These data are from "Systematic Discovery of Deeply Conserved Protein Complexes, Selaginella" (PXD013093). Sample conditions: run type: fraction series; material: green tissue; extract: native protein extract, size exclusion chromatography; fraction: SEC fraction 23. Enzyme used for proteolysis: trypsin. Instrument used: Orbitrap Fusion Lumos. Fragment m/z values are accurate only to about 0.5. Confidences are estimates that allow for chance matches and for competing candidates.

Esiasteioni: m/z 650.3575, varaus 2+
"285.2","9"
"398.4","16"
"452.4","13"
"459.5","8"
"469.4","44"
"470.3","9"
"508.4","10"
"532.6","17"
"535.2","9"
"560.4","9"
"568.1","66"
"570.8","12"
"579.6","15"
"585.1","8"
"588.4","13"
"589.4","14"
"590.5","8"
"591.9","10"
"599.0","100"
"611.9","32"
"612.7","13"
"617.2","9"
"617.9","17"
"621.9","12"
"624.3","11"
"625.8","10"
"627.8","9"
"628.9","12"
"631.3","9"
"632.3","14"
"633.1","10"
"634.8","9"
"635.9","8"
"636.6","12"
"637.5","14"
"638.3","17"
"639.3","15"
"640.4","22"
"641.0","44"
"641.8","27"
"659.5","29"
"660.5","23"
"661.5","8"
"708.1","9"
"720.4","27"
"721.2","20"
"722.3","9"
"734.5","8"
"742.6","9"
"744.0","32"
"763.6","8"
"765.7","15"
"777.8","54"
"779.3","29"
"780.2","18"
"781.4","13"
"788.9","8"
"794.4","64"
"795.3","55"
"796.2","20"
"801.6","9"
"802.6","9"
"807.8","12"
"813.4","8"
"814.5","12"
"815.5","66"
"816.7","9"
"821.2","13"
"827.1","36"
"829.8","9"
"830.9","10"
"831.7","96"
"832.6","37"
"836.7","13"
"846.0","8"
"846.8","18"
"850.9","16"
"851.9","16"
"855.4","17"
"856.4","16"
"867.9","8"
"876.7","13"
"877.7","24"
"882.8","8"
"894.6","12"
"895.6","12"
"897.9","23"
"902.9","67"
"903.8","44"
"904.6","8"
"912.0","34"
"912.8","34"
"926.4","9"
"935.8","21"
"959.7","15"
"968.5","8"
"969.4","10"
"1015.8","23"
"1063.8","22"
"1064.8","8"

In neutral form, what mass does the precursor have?
Mass (neutral) 1298.700 Da, computed as (m/z − 1.00728) × 2.

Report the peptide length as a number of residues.
A total of 13 residues.

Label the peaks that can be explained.
734.5 is y7, 831.7 is y8, 902.9 is y9, 1015.8 is y10, 285.2 is b3, 398.4 is b4, 469.4 is b5, 637.5 is b7, 765.7 is b8, 836.7 is b9, 935.8 is b10, 1063.8 is b11, 452.4 is b5-NH3, 470.3 is b5 13C, 832.6 is y8 13C, 903.8 is y9 13C, 1064.8 is b11 13C

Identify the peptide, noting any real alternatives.
NVALAPAQAVQAF (confident, 99%)

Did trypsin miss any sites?
No site was missed.

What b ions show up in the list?
b3, b4, b5, b7, b8, b9, b10 and b11.

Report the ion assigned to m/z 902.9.
At m/z 902.9 the ion is y9, which denotes the last 9 residues (APAQAVQAF), charge 1+.